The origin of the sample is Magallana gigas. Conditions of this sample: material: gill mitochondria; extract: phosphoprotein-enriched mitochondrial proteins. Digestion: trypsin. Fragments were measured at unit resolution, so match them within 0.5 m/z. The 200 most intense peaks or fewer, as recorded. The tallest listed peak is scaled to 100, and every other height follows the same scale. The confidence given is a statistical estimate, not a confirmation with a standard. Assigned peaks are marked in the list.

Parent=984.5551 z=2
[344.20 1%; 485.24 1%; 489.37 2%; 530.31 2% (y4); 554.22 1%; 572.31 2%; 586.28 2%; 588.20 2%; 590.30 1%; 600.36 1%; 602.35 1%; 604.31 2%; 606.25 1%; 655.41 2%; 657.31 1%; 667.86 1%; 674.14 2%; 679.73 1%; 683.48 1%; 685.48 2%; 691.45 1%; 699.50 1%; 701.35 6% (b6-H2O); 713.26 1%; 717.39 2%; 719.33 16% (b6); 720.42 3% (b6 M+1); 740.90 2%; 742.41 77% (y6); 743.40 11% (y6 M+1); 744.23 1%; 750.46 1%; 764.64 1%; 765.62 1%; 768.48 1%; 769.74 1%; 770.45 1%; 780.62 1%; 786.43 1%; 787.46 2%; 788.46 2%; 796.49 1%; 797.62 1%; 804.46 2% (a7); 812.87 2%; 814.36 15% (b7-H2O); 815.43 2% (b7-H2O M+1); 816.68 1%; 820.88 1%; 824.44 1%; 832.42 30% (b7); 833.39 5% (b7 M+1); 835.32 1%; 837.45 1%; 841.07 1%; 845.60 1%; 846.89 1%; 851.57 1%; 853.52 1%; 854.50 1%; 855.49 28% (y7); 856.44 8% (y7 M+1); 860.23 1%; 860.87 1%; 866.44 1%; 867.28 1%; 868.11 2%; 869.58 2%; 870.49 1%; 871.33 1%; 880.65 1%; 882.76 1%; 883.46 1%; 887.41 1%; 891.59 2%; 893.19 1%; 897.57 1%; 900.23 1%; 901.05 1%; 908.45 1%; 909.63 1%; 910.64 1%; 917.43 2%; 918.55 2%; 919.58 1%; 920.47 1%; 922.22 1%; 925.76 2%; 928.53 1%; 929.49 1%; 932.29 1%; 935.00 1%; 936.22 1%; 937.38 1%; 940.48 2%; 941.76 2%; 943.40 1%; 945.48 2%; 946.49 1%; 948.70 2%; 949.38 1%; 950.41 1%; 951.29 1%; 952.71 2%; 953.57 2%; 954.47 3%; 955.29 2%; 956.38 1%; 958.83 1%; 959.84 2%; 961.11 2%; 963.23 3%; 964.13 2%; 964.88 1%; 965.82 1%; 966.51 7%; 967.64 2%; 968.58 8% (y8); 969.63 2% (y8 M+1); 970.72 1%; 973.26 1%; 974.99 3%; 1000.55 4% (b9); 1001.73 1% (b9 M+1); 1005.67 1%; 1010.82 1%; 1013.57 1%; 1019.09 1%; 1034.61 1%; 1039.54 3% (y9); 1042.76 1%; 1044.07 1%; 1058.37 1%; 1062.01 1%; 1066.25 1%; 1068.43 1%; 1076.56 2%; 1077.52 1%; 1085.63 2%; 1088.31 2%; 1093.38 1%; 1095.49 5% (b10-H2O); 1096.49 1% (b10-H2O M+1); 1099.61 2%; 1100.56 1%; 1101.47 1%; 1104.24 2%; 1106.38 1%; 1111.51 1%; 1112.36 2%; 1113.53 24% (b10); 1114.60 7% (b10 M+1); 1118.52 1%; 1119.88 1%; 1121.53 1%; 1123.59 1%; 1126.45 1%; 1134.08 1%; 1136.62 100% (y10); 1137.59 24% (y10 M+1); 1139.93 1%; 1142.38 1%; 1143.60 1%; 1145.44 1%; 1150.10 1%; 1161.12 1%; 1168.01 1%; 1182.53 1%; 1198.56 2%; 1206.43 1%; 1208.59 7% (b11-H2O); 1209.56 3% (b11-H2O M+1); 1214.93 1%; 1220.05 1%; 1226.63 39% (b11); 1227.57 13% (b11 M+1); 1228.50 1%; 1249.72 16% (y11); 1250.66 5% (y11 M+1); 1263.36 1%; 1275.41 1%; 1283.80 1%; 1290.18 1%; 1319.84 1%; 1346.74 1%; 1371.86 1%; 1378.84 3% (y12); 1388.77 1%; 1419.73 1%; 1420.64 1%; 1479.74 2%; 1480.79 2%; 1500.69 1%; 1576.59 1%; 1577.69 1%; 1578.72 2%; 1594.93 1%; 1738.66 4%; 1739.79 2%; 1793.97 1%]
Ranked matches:
1. LFIDTELPALIPDEIIR | high, 99%
Modifications: none | Calculated mass: 1967.0979 Da | Mass error: -1.2 ppm | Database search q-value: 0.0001 | Measured neutral mass: 1967.096 Da | Order not shown by the fragments: L1-T5, P12-D13, E14-R17